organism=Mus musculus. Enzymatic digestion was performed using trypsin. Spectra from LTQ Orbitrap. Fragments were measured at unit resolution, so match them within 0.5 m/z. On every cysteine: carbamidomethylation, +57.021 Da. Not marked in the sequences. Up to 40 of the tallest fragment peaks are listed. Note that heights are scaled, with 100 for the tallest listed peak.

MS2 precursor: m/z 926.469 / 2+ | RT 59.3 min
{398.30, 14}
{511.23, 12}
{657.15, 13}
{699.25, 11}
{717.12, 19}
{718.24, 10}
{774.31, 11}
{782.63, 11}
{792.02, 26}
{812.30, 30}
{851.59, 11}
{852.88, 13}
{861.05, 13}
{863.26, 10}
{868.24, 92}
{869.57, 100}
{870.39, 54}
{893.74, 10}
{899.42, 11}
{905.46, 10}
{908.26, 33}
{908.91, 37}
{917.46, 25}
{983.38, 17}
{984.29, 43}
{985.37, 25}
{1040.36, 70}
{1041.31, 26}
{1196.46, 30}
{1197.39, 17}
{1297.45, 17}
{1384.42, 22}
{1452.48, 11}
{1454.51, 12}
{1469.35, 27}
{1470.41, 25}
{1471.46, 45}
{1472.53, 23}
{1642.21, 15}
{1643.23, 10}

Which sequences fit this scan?
IPGISSTGVGDGGNELGMGK(+6.02)
ID confidence: very high

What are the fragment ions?
y4 (398.30), y5 (511.23), b9 (812.30), y9 (868.24), b10 or y19^2 (869.57), prec-H2O^2 (917.46), y10 (983.38), b11 (984.29), b11 iso1 (985.37), y11 (1040.36), y13 (1196.46), y13 iso1 (1197.39), y14 (1297.45), y15 (1384.42), b16 (1454.51), y16 (1471.46), y16 iso1 (1472.53)